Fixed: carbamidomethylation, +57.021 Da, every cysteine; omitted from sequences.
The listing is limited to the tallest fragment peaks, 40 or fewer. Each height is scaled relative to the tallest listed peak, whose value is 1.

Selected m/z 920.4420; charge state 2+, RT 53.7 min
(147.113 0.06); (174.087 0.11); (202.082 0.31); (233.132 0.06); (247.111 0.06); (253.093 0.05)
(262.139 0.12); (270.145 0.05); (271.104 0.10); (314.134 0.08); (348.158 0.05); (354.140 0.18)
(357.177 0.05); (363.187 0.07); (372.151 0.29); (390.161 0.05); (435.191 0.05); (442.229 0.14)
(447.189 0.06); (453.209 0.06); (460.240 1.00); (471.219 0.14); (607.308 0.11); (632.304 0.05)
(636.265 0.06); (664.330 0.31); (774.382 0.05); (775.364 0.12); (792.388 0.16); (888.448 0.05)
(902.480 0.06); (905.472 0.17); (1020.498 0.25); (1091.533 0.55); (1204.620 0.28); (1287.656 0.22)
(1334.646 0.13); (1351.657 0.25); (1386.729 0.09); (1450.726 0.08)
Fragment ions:
y1 147.113
y2 262.139
y3 363.187
y4 460.240
y5 607.308
y6 664.330
y7 792.388
y8 905.472
y9 1020.498
y10 1091.533
y11 1204.620
y12 1351.657
y13 1450.726
b2 202.082
b4 390.161
b6 636.265
y4-H2O 442.229
y7-H2O 774.382
y7-NH3 775.364
y8-NH3 888.448
y12-CH4SO 1287.656
y13-CH4SO 1386.729
b3-H2O 271.104
b4-H2O 372.151
b5-H2O 471.219
a2 174.087
int. VM[Oxidation] 247.111
int. PTD 314.134
int. TVM[Oxidation] 348.158
int. DIQ 357.177
int. STVM[Oxidation] 435.191
int. M[Oxidation]IAD 447.189
ID: NSSTVM[Oxidation]IADIQGFPTDK
P(correct): 99%
Modifications: oxidation on M6 | Formula: C78H126N20O29S | Monoisotopic mass: 1838.8720 Da | Precursor error: -1.4 ppm | Intensity explained: 90% | Neutral mass: 1838.869 Da | Residues whose order the peaks leave open: N1-S2, S3-T4

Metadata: Conditions of this sample: organism: Metallosphaera javensis and Candidatus Micrarchaeota ARM-1; material: whole cells; treatment: co-culture with symbiont ARM-1. Digestion enzyme: trypsin. Fragmentation was carried out by HCD, with Orbitrap Exploris 480 as the instrument.